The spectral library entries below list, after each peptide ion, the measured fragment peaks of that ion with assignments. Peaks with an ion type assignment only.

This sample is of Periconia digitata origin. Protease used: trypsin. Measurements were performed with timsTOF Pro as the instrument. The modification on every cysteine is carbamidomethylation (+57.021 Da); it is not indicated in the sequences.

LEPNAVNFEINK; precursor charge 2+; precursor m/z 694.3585
picco 261.152 int. 11 y2
picco 503.277 int. 14 y4
picco 624.326 int. 19 b6
picco 650.346 int. 21 y5
picco 764.385 int. 103 y6
picco 863.463 int. 51 y7
picco 934.499 int. 51 y8
picco 1048.533 int. 29 y9
picco 1128.569 int. 58 y10-NH3
picco 1145.591 int. 1000 y10
picco 1274.614 int. 16 y11
Assignment confidence: 0.99